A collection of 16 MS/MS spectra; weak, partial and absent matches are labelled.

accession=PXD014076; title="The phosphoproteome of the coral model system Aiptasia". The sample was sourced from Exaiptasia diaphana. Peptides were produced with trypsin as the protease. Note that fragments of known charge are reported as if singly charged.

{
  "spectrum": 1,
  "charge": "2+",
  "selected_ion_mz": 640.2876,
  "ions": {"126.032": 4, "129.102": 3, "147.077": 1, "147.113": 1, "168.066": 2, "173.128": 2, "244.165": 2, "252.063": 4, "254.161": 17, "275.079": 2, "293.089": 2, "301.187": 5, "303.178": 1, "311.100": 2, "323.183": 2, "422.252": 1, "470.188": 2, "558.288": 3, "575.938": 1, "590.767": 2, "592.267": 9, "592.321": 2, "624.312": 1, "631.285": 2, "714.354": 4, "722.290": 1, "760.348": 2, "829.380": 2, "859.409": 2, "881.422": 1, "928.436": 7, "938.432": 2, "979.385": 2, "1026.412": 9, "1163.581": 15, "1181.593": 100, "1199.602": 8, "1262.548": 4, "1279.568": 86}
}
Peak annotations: y1 +K (147.113); y2 +P (244.165); y3 +G (301.187); y5 +QE (558.288); y7 +SD (760.348); y8 +V (859.409); y9 +S(+79.97) (1026.412); b2 +RP (254.161); b6 (722.290); b8 +QE (979.385); y1-18 (129.102); y9-98 (928.436); b3-98 (323.183); b4-98 (422.252); b6-98 (624.312); b9-98 (938.432); parent-18^2 (631.285); parent (1279.568)
Likeliest peptide: RPS(+79.97)VSDQEGPK
Probability: 0.98
Theoretical neutral mass: 1278.5605 Da | Mass error: +0.1 ppm | Taxon: Exaiptasia diaphana | Measured neutral mass: 1278.561 Da

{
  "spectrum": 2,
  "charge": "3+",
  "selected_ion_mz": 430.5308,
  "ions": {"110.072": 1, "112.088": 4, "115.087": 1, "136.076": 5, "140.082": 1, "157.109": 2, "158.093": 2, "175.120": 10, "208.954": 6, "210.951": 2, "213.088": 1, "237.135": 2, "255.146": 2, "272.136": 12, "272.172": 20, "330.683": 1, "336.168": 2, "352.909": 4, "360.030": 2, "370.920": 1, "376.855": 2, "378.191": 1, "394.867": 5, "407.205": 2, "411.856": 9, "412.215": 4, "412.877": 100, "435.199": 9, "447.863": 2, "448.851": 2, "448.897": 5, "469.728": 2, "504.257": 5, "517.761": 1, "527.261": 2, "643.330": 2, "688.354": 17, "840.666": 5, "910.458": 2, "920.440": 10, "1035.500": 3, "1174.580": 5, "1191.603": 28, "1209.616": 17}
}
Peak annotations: y1 +R (175.120); y2 +P (272.172); b2 +RD (272.136); b3 +Y (435.199); b5 +PR (688.354); y1-18 (157.109); y1-17 (158.093); y2-17 (255.146); y4-98 (504.257); y5-98^2 (330.683); y8-98 (1035.500); b5-17^2 (336.168); b7-98 (920.440); a3 (407.205); Imm-R-17 (112.088); Imm-Y (136.076)
Likeliest peptide: RDYPRYS(+79.97)PR
Probability: 0.99
Theoretical neutral mass: 1288.5714 Da | Mass error: -0.6 ppm | Measured neutral mass: 1288.571 Da

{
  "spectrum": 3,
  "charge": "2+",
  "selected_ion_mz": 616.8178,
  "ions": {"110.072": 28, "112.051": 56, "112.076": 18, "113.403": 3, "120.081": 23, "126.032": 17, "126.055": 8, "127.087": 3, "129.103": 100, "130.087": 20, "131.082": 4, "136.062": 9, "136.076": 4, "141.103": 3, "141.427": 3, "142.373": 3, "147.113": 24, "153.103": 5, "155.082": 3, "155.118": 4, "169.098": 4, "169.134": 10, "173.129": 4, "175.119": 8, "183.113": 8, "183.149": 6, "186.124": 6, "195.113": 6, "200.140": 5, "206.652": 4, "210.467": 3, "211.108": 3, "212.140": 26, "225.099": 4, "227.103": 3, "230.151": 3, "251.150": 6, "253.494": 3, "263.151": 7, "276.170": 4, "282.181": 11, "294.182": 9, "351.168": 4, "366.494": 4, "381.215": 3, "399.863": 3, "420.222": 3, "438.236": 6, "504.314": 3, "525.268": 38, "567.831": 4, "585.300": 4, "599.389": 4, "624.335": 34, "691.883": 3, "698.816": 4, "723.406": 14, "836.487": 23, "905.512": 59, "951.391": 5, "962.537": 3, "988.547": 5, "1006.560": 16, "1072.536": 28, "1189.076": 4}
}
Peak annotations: y1 +K (147.113); y2 +F (294.182); y3 +S (381.215); y4 +G (438.236); y5 +S (525.268); y6 +V (624.335); y7 +V (723.406); y8 +L (836.487); b2 +KT (230.151); y1-18 (129.103); y1-17 (130.087); y2-18 (276.170); y4-18 (420.222); y9-98 (905.512); y10-98 (1006.560); b2-18 (212.140); b10-98 (988.547); parent-98^2 (567.831); Imm-F (120.081)
Likeliest peptide: KTS(+79.97)LVVSGSFK
Probability: 0.98
Theoretical neutral mass: 1231.6214 Da | Mass error: -0.2 ppm | Taxon: Exaiptasia diaphana | Measured neutral mass: 1231.621 Da

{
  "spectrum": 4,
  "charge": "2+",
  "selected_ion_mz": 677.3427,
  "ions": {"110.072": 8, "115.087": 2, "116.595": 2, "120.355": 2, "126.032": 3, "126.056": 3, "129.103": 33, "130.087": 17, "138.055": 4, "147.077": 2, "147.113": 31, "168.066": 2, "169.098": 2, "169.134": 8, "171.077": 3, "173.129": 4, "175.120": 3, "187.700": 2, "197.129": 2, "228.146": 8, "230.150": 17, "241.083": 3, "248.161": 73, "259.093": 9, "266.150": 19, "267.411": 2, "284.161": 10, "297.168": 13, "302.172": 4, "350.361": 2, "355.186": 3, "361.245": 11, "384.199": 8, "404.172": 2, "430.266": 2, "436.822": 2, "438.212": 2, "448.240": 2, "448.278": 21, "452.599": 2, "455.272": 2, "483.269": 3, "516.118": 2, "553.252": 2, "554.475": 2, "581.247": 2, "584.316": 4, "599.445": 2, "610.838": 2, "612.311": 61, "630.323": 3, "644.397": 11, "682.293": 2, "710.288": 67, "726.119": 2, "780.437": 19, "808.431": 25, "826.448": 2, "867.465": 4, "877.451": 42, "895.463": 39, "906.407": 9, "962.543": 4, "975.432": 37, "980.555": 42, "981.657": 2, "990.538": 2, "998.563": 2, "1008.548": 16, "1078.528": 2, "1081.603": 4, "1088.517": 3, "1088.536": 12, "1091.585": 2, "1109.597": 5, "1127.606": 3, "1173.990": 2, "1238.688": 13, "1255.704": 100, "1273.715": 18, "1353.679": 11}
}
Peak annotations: y1 +K (147.113); y2 +T (248.161); y3 +I (361.245); y4 +S (448.278); y6 +PV (644.397); b2 +RA (228.146); b5 +S(+79.97)SV (581.247); b6 +E (710.288); b7^2 +P (404.172); b8 +V (906.407); y1-18 (129.103); y1-17 (130.087); y2-18 (230.150); y4-18 (430.266); b3-98 (297.168); b4-98 (384.199); b5-98 (483.269); b6-98 (612.311); b7-98^2 (355.186); b8-98 (808.431); b9-98 (895.463); b9-18 (975.432); b9-98^2 (448.240); b10-98 (1008.548); b10-18 (1088.517); b11-98 (1109.597); a5 (553.252); a6 (682.293); parent (1353.679); int. PV-28 (169.134); int. PV (197.129); int. PVS-18 (266.150); int. PVS (284.161); int. SIT (302.172)
Likeliest peptide: RAS(+79.97)SVEPVSITK
Probability: 0.70
Close rivals: RASS(+79.97)VEPVSITK (confidence 0.25)
Taxon: Exaiptasia diaphana | Measured neutral mass: 1352.671 Da

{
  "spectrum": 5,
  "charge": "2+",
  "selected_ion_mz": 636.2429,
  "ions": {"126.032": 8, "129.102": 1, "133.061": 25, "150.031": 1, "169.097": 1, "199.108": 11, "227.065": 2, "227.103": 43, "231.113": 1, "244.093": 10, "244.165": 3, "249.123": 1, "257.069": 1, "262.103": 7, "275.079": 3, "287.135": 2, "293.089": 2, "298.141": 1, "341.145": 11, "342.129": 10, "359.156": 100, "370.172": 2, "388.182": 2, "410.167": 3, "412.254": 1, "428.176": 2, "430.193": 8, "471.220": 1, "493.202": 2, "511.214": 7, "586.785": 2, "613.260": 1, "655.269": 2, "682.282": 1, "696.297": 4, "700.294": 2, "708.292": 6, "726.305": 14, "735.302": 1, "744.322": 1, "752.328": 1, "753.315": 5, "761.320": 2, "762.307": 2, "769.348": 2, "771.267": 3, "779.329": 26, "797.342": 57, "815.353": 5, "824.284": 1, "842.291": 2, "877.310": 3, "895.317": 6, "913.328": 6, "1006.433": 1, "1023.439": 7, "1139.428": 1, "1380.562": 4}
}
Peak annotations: y1 +N (133.061); y2 +E (262.103); y3 +P (359.156); y4 +A (430.193); b3 +TGQ (287.135); b4 +T (388.182); b8 (842.291); b9 +A (913.328); b11 +PE (1139.428); y2-18 (244.093); y3-18 (341.145); y3-17 (342.129); b4-18 (370.172); b5-18 (471.220); b8-98 (744.322); b8-18 (824.284); b9-98 (815.353); b9-18 (895.317); int. AP (169.097); int. PE-28 (199.108); int. PE (227.103); int. APE (298.141)
Likeliest peptide: TGQTTS(+79.97)DAAPEN
Probability: 0.65
Close rivals: TGQTT(+79.97)SDAAPEN (confidence 0.30)
Taxon: Exaiptasia diaphana | Measured neutral mass: 1270.471 Da

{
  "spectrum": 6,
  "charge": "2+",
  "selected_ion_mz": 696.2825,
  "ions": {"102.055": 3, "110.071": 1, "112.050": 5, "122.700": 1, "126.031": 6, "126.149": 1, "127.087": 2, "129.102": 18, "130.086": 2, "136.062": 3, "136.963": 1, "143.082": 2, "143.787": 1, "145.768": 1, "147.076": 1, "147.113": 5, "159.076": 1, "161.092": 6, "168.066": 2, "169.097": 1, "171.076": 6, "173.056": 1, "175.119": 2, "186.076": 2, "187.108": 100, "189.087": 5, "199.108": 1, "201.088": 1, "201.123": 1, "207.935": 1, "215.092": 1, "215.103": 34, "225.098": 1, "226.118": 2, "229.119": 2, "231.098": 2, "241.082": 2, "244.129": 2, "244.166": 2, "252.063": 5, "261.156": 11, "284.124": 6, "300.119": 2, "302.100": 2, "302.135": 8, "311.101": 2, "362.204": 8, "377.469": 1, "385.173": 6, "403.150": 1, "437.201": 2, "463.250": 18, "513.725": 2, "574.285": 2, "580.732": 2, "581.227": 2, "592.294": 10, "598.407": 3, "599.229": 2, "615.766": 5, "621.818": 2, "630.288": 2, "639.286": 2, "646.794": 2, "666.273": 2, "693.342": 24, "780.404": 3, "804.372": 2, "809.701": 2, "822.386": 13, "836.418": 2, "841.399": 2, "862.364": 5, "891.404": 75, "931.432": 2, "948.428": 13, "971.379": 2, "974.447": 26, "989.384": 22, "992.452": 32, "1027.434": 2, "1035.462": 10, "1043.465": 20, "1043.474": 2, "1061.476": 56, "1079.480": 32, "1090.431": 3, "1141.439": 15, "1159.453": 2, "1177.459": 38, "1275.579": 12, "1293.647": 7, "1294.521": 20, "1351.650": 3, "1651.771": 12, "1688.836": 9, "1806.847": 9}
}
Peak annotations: y1 +K (147.113); y2 +N (261.156); y3 +T (362.204); y4 +T (463.250); y5 +E (592.294); y6 +T (693.342); y7 +E (822.386); y8 +S(+79.97) (989.384); y9 +T (1090.431); y10 +S (1177.459); b2 +DV (215.103); b3 +S (302.135); y1-18 (129.102); y1-17 (130.086); y2-17 (244.129); y5-18 (574.285); y7-18 (804.372); y8-98 (891.404); y8-18 (971.379); y9-98 (992.452); y10-98 (1079.480); y10-18 (1159.453); b3-18 (284.124); b4-18 (385.173); a2 (187.108); int. ST-28 (161.092); int. ST-18 (171.076); int. ST (189.087); int. ET (231.098); Imm-E (102.055)
Likeliest peptide: DVSTS(+79.97)ETETTNK
Probability: 0.99
Theoretical neutral mass: 1390.5501 Da | Mass error: +0.2 ppm | Taxon: Exaiptasia diaphana | Measured neutral mass: 1390.550 Da

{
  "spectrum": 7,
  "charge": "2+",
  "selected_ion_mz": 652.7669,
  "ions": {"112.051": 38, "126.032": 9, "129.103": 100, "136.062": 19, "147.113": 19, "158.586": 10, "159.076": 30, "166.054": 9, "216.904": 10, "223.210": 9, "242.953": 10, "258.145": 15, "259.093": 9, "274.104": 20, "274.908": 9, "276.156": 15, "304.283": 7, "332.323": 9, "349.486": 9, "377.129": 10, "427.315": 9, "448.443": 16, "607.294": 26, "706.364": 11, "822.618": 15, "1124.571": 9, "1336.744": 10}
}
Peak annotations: y1 +K (147.113); y2 +E (276.156); y5 +TTE (607.294); y6 +V (706.364); b2 +TG (159.076); b3 +D (274.104); y1-18 (129.103); y2-18 (258.145)
Likeliest peptide: TGDGTS(+79.97)VTTEEK
Probability: 0.60
Close rivals: TGDGT(+79.97)SVTTEEK (confidence 0.35)
Measured neutral mass: 1303.519 Da

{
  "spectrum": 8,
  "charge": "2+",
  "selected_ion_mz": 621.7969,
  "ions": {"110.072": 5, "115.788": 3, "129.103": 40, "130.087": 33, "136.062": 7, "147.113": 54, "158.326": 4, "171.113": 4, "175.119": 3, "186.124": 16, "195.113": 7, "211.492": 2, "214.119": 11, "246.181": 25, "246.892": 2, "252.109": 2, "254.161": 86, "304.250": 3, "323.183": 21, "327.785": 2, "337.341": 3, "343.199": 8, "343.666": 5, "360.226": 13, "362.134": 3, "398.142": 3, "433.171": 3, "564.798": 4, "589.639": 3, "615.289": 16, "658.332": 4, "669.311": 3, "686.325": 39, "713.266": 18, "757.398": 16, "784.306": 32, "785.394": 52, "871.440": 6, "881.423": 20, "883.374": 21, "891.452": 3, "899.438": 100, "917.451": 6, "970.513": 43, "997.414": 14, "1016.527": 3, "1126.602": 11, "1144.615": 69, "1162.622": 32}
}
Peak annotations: y1 +K (147.113); y2 +V (246.181); y3 +N (360.226); b2 +RP (254.161); b5 +S(+79.97)YE (713.266); b6 +A (784.306); b7 +V (883.374); b8 +N (997.414); y1-18 (129.103); y1-17 (130.087); y3-17 (343.199); y8-98 (891.452); b3-98 (323.183); b5-98 (615.289); b6-98 (686.325); b6-98^2 (343.666); b7-98 (785.394); b8-98 (899.438); int. AV (171.113); int. VN-28 (186.124); int. VN (214.119)
Likeliest peptide: RPS(+79.97)YEAVNVK
Probability: 0.99
Theoretical neutral mass: 1241.5806 Da | Mass error: -1.0 ppm | Taxon: Exaiptasia diaphana | Measured neutral mass: 1241.579 Da

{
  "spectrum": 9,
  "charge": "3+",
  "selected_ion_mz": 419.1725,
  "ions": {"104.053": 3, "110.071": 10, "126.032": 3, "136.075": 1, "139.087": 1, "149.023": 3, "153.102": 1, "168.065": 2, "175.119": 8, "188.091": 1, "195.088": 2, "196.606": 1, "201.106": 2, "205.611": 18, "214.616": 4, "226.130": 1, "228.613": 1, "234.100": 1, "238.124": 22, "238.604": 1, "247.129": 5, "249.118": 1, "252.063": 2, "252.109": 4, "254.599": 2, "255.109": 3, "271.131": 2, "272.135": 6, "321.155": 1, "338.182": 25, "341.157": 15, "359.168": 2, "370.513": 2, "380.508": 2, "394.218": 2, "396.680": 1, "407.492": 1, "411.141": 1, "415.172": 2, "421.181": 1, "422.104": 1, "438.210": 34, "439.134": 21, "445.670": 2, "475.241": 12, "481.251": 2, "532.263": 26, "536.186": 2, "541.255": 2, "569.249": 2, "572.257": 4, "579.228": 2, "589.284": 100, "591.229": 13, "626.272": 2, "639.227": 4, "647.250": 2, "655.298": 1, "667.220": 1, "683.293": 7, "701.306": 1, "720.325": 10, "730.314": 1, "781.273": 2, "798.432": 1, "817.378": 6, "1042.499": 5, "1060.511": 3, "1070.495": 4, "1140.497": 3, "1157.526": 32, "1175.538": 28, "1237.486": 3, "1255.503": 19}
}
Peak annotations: y1 +R (175.119); y2 +Y (338.182); y3 +H (475.241); y3^2 (238.124); y4 +G (532.263); y5 +G (589.284); y6 +M (720.325); y7 +P (817.378); b2 +DR (272.135); b3 +S(+79.97) (439.134); b4 +P (536.186); b5 +M (667.220); b7 +GG (781.273); y2-17 (321.155); y5-17 (572.257); y9-98 (1042.499); b2-17 (255.109); b3-98 (341.157); b3-17 (422.104); b4-98 (438.210); b5-98 (569.249); b6-98 (626.272); b7-98 (683.293); a3 (411.141); a5 (639.227); parent (1255.503); int. GH (195.088); int. GGH (252.109); int. GGHY (415.172); Imm-M (104.053); Imm-H (110.071); Imm-Y (136.075)
Likeliest peptide: DRS(+79.97)PMGGHYR
Probability: 0.99
Theoretical neutral mass: 1254.4965 Da | Mass error: -0.7 ppm | Taxon: Exaiptasia diaphana | Measured neutral mass: 1254.496 Da

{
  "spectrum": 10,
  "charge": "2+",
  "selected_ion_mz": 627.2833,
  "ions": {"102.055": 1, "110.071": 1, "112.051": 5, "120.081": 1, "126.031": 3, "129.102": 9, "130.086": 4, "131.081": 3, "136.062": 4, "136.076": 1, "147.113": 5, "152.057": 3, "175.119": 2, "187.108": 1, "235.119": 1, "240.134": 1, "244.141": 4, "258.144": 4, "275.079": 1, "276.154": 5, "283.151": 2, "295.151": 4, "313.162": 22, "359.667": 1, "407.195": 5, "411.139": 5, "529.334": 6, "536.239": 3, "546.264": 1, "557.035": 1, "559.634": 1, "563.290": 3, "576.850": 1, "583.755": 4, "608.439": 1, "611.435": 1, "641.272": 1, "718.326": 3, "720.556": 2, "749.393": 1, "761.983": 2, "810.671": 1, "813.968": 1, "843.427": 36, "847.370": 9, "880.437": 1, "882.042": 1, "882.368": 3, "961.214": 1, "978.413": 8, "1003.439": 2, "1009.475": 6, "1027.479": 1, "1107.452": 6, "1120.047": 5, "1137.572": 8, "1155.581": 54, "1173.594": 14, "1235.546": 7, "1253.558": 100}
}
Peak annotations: y1 +K (147.113); y2 +E (276.154); y3 +M (407.195); y4 +E (536.239); y7 +PPI (843.427); b2 +RS (244.141); b3 +S(+79.97) (411.139); b6 +PPI (718.326); b6^2 (359.667); b7 +E (847.370); b8 +M (978.413); b9 +E (1107.452); y1-18 (129.102); y1-17 (130.086); y2-18 (258.144); b3-98 (313.162); b7-98 (749.393); b8-98 (880.437); b9-98 (1009.475); parent (1253.558); Imm-E (102.055)
Likeliest peptide: RSS(+79.97)PPIEMEK
Probability: 0.98
Theoretical neutral mass: 1252.5523 Da | Mass error: -0.2 ppm | Taxon: Exaiptasia diaphana | Measured neutral mass: 1252.552 Da

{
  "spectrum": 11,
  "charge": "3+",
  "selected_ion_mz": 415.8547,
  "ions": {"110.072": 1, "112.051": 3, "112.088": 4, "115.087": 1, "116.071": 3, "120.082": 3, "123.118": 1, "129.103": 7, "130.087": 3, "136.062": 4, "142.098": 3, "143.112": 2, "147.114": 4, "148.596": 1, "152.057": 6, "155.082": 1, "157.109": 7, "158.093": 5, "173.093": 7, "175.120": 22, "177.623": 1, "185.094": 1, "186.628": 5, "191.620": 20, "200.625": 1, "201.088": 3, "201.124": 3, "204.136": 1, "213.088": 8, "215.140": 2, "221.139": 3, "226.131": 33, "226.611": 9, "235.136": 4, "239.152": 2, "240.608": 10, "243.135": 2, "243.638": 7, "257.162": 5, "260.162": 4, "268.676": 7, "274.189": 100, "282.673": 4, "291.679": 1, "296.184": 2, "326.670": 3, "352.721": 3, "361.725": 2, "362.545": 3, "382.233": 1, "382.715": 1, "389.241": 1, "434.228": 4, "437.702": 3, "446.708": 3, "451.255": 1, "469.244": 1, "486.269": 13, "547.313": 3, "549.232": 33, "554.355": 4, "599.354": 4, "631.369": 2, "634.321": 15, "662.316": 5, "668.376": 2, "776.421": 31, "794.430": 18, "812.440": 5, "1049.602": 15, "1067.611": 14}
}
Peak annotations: y1 +R (175.120); y2 +V (274.189); y4 +PD (486.269); y4^2 (243.638); y5 +L (599.354); b2^2 +RR (157.109); b3^2 +S(+79.97) (240.608); y1-17 (158.093); y2-17 (257.162); y4-17 (469.244); y6-98 (668.376); b2-17 (296.184); b2-17^2 (148.596); b3-98 (382.233); b3-98^2 (191.620); b4-98 (549.232); b5-98 (662.316); b7-98^2 (437.702); int. PD-28 (185.094); int. PD (213.088); Imm-R-17 (112.088)
Likeliest peptide: RRS(+79.97)S(+79.97)LPDVR
Probability: 0.99
Theoretical neutral mass: 1244.5428 Da | Mass error: -0.4 ppm | Measured neutral mass: 1244.542 Da

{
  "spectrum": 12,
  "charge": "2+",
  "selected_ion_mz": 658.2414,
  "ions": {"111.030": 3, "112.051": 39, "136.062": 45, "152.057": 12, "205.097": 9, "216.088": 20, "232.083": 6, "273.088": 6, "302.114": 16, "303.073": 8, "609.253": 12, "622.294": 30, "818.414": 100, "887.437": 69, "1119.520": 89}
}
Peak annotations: y5 (622.294); y7 +PV (818.414); y8-98 (887.437); a2 (303.073); parent-98^2 (609.253)
Likeliest peptide: S(+79.97)YS(+79.97)PVGENFR
Probability: 0.85
Close rivals: another sequence or form (confidence 0.15)
Theoretical neutral mass: 1314.4683 Da | Mass error: -0.0 ppm | Taxon: Exaiptasia diaphana | Measured neutral mass: 1314.468 Da

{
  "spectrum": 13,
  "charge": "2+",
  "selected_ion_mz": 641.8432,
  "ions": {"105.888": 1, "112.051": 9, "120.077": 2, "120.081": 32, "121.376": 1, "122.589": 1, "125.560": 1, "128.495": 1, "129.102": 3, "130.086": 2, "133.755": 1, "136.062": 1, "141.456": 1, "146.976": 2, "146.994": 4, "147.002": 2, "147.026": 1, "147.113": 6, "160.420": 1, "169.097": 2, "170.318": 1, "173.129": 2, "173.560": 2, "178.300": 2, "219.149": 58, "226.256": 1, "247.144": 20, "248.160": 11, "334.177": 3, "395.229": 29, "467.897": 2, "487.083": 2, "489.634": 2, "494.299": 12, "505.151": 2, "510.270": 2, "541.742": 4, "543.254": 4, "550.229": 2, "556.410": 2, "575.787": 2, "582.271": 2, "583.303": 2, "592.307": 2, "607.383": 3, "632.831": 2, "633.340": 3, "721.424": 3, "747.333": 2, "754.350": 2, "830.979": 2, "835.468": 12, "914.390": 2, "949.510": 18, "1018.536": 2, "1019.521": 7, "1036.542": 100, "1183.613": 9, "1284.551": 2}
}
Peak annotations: y1 +K (147.113); y6 (721.424); y7 +N (835.468); y8 +N (949.510); y9 +S (1036.542); y10 +F (1183.613); y10^2 (592.307); b2 +VF (247.144); b3 +S (334.177); y1-18 (129.102); y1-17 (130.086); y9-18 (1018.536); y9-17 (1019.521); y10-18^2 (583.303); a2 (219.149); Imm-F (120.081)
Likeliest peptide: VFSNNKEVFAK
Probability: 0.99
Theoretical neutral mass: 1281.6717 Da | Mass error: +0.1 ppm | Measured neutral mass: 1281.672 Da

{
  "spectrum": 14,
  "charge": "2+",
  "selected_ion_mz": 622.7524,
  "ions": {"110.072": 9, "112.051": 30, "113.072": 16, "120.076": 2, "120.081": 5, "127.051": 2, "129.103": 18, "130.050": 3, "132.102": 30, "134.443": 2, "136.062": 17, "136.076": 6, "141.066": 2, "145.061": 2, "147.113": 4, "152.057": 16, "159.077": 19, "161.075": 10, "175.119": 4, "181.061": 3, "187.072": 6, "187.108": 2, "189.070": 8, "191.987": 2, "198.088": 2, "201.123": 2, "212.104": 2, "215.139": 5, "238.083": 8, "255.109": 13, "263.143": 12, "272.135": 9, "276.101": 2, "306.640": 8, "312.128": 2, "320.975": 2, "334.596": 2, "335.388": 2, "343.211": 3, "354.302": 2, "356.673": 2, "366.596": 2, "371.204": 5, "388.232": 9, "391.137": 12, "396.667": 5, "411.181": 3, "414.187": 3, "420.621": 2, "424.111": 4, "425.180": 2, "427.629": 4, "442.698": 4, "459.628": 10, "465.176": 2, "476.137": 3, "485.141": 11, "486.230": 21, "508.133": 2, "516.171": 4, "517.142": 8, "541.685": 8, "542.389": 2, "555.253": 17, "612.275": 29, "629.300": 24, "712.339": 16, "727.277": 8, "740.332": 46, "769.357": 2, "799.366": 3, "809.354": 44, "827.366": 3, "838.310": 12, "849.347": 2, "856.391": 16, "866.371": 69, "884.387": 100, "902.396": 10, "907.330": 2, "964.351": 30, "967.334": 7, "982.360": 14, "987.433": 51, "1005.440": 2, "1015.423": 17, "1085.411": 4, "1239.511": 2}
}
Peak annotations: y1 +L (132.102); y2 +M (263.143); b2 +DR (272.135); b3 +V (371.204); b4 +D (486.230); b7 +S(+79.97)GQ (838.310); b9 +SG (982.360); b2-17 (255.109); b5-98 (555.253); b6-98 (612.275); b6-98^2 (306.640); b7-98 (740.332); b8-98 (827.366); b8-18 (907.330); b8-98^2 (414.187); b9-98 (884.387); b9-18 (964.351); b9-98^2 (442.698); b10-98 (1015.423); a3 (343.211); int. SGM (276.101)
Likeliest peptide: DRVDS(+79.97)GQSGML
Probability: 0.99
Theoretical neutral mass: 1243.4904 Da | Mass error: -0.1 ppm | Measured neutral mass: 1243.490 Da

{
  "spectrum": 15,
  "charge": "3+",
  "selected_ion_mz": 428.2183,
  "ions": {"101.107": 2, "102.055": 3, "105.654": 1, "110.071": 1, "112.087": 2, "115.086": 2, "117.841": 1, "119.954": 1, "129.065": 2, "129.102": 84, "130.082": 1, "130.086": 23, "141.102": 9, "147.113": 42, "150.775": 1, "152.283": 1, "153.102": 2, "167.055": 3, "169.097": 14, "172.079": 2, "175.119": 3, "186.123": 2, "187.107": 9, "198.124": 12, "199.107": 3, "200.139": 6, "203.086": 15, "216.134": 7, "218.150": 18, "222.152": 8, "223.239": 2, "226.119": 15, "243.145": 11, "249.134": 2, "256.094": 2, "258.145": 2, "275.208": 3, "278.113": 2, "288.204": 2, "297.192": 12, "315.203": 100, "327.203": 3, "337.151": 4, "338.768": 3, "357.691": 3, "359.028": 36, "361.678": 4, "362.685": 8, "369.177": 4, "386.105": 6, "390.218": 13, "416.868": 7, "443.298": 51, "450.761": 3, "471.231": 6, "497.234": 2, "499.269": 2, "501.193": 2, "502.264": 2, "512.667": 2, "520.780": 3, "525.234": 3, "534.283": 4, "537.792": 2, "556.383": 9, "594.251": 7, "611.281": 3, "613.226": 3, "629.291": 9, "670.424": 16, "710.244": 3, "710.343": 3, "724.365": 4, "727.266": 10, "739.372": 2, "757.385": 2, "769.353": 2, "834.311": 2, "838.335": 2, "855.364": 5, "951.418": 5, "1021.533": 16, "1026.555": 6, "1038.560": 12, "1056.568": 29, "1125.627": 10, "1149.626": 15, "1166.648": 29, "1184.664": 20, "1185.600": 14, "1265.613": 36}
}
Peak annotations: y1 +K (147.113); y2 +A (218.150); y3 +P (315.203); y5 +KI (556.383); y6 +N (670.424); y8^2 +TE (450.761); b2 +KS (216.134); b5 +S(+79.97)TE (613.226); b6 +N (727.266); b7 +K (855.364); y1-18 (129.102); y1-17 (130.086); y2-18 (200.139); y3-18 (297.192); y6-17^2 (327.203); y10-98 (1056.568); b2-18 (198.124); b2-17 (199.107); b6-98 (629.291); b6-17 (710.244); b7-98 (757.385); b7-17 (838.335); b8-17 (951.418); b10-98 (1038.560); a1 (101.107); Imm-E (102.055)
Likeliest peptide: KSS(+79.97)TENKIPAK
Probability: 0.95
Theoretical neutral mass: 1281.6330 Da | Mass error: +0.1 ppm | Taxon: Exaiptasia diaphana | Measured neutral mass: 1281.633 Da

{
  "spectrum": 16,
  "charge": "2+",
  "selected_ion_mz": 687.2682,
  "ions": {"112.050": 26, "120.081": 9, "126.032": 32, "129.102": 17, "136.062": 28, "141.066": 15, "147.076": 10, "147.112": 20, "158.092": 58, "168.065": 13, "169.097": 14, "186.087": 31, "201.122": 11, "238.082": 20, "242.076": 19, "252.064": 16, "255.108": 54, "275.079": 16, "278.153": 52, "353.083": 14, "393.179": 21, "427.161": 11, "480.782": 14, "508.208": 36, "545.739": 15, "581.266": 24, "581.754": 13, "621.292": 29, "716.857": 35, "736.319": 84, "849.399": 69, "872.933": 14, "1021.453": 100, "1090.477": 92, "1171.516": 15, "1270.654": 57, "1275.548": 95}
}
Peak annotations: y1 +K (147.112); y2 +M (278.153); y3 +D (393.179); y4 +D (508.208); y5 +I (621.292); y6 +D (736.319); y7 +I (849.399); y9 +GD (1021.453); b2 +NA (186.087); b3 +S(+79.97) (353.083); y1-18 (129.102); y10-98 (1090.477); y10-98^2 (545.739); y11-98^2 (581.266); b3-98 (255.108); b5-98 (427.161); a2 (158.092)
Likeliest peptide: NAS(+79.97)GDIDIDDMK
Probability: 0.99
Theoretical neutral mass: 1372.5218 Da | Mass error: +0.1 ppm | Taxon: Exaiptasia diaphana | Measured neutral mass: 1372.522 Da